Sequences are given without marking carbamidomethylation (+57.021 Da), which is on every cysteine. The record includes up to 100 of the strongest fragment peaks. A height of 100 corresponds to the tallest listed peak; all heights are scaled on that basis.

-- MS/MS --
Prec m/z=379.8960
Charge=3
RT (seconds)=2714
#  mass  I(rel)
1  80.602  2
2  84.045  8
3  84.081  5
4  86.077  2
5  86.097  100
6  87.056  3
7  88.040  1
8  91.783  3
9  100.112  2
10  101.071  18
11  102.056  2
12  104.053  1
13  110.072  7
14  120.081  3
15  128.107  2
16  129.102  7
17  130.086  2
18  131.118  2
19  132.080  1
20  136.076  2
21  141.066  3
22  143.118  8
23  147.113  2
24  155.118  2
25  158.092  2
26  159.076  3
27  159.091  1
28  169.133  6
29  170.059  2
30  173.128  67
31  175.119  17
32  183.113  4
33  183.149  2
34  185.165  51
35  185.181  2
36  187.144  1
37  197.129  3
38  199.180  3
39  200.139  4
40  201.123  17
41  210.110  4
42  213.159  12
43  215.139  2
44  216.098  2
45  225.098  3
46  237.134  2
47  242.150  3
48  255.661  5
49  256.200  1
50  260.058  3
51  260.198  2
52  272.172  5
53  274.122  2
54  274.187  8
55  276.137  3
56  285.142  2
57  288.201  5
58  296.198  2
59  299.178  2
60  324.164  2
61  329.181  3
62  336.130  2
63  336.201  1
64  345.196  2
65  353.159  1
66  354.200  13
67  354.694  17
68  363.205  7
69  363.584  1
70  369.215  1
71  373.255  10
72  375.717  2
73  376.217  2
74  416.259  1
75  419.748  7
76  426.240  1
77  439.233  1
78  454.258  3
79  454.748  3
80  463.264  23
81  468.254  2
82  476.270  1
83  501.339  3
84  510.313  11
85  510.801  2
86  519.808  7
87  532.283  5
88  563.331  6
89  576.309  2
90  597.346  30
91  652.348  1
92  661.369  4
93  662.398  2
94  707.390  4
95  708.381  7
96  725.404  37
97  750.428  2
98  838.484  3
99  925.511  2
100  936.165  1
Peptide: VLSIQSHVVR [99%]
Modifications: none | Elemental formula: C50H88N16O14 | Theoretical neutral mass: 1136.6666 Da | Intensity explained: 77% | Bond coverage: 9 of 9 | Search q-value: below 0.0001 | Source protein: Pyridoxal kinase (Pdxk, Q8K183) | Location: 7-16 | Neutral mass: 1136.666 Da
What each peak is: 175.12 y1+ +R, 274.19 y2+ +V, 373.26 y3+ +V, 510.31 y4+ +H, 255.66 y4++, 597.35 y5+ +S, 299.18 y5++, 725.40 y6+ +Q, 363.21 y6++, 838.48 y7+ +I, 419.75 y7++, 925.51 y8+ +S, 463.26 y8++, 519.81 y9++ +L, 213.16 b2+ +VL, 158.09 y1-NH3+, 707.39 y6-H2O+, 708.38 y6-NH3+, 354.20 y6-H2O++, 354.69 y6-NH3++, 454.26 y8-H2O++, 454.75 y8-NH3++, 510.80 y9-H2O++, 185.17 a2+, 173.13 LS-CO internal, 183.11 LS-H2O internal, 201.12 LS internal, 216.10 QS internal, 225.10 SH internal, 237.13 HV internal, 242.15 IQ internal, 324.16 SHV internal, 329.18 SIQ internal, 336.20 HVV internal, 353.16 QSH internal, 84.05 imm. Q-NH3, 86.10 imm. L/I, 101.07 imm. Q, 110.07 imm. H

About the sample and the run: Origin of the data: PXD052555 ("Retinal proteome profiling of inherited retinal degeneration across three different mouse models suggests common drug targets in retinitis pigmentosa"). Sample organism: Mus musculus. Retinal proteomes of inherited retinal degeneration mouse models were compared with age- and sex-matched wild-type mice to find shared disease pathways and possible drug targets in retinitis pigmentosa. This set holds the rd10 cohort reared in darkness to postnatal day 28, then moved to cyclic light and sampled at postnatal day 38, with 6 rd10 and 6 wild-type retinas analysed by data-dependent acquisition. Conditions of this sample: material: retina; genotype: Pde6b rd10 homozygous; health: retinitis pigmentosa model; time: postnatal day 38; setting: dark rearing to postnatal day 28, then cyclic light rearing for 9 days; sex: male. Enzyme used for proteolysis: trypsin. The measurements used Q Exactive as the mass spectrometer and HCD for fragmentation.